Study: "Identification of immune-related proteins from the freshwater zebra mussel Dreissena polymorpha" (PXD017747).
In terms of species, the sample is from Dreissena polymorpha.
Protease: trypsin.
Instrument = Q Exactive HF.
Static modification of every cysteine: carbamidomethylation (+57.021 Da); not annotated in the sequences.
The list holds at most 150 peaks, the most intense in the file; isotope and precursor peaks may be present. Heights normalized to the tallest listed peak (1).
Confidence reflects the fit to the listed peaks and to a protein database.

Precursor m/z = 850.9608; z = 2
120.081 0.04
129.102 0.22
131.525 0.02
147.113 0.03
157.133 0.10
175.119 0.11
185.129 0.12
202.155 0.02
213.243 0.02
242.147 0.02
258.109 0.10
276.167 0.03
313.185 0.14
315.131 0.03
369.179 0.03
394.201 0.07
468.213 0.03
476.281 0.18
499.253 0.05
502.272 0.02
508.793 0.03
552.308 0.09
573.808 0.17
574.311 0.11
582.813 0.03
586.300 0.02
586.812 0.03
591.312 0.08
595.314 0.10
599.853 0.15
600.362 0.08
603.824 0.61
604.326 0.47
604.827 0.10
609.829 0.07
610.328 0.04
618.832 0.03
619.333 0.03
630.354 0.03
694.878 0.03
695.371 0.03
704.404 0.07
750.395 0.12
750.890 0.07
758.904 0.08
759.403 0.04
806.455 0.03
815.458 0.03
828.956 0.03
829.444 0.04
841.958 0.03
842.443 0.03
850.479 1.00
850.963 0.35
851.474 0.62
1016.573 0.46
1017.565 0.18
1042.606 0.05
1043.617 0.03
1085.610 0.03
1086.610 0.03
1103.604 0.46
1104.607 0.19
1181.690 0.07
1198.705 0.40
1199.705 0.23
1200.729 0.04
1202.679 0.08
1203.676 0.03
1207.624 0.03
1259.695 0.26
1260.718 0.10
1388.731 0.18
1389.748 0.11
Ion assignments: 175.119: y1 +R | 276.167: y2 +T | 476.281: y4 +SL | 591.312: y5 +D | 704.404: y6 +L | 1016.573: y9 +PSK | 508.793: y9^2+ | 1103.604: y10 +S | 552.308: y10^2+ | 1202.679: y11 +V | 1259.695: y12 +G | 630.354: y12^2+ | 1388.731: y13 +E | 694.878: y13^2+ | 758.904: y14^2+ +Q | 815.458: y15^2+ +L | 185.129: b2 +AL | 313.185: b3 +Q | 499.253: b5 +EG | 1085.610: y10-H2O | 750.395: y14-NH3^2+ | 1207.624: b12-H2O | 157.133: a2 | 841.958: p-H2O^2+ | 842.443: p-NH3^2+ | 850.963: p^2+ | 258.109: internal QE | 315.131: internal QEG | 750.890: y14-NH3^2+ iso1 | 759.403: y14^2+ iso1 | 1086.610: y10-H2O iso1 | 1104.607: y10 iso1 | 1203.676: y11 iso1
What it could be:
* ALQEGVSPSKLDSLTR [confident, 99%]
Chemical formula: C72H125N21O26; Matched intensity: 40%; Bonds covered: 12 of 15; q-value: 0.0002; Measured neutral mass: 1699.907 Da; Order taken from the database: P8-K10, S13-L14